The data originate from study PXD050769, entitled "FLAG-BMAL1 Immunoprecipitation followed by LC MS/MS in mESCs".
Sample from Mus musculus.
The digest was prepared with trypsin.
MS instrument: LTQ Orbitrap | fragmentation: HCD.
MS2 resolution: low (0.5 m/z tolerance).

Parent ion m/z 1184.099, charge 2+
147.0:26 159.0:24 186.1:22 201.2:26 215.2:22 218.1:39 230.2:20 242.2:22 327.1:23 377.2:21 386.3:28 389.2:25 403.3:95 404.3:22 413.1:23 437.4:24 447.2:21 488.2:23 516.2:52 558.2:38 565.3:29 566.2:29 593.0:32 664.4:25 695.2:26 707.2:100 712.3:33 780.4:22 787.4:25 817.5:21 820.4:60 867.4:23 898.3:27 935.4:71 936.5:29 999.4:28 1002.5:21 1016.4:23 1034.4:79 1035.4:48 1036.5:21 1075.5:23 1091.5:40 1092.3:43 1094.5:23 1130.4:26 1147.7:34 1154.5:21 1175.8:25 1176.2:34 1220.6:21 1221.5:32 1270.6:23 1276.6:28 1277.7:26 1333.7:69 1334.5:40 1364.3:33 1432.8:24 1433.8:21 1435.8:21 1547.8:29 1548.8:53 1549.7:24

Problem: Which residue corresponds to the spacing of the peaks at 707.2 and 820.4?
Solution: The peaks are 113.2 apart, matching leucine or isoleucine (L/I) with residue mass 113.1.

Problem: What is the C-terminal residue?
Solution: K (lysine).

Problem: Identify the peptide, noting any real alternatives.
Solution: RLGEHNIDVLEGNEQFINAAK
Confidence: 0.90

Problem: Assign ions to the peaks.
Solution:
m/z 147.0: y1
m/z 218.1: y2
m/z 403.3: y4
m/z 516.2: y5
m/z 1091.5: y10
m/z 1220.6: y11
m/z 1333.7: y12
m/z 1432.8: y13
m/z 1547.8: y14
m/z 327.1: b3
m/z 593.0: b5
m/z 707.2: b6
m/z 820.4: b7
m/z 935.4: b8
m/z 1147.7: b10
m/z 1276.6: b11
m/z 1075.5: b19++
m/z 201.2: y2-NH3
m/z 386.3: y4-NH3
m/z 1130.4: b10-NH3
m/z 242.2: a2
m/z 565.3: a5
m/z 1016.4: b9-H2O or y9-H2O
m/z 1034.4: y9 or b9
m/z 404.3: y4 isotope
m/z 936.5: b8 isotope
m/z 1277.7: b11 isotope
m/z 1334.5: y12 isotope
m/z 1433.8: y13 isotope

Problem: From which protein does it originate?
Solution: Trypsin (P00761, Sus scrofa), residues 57 to 77.

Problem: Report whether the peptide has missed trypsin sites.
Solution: The missed-cleavage count is 1, with no cut after R1.

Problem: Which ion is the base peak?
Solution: m/z 707.2 is b6: the first 6 residues (RLGEHN), charge 1+.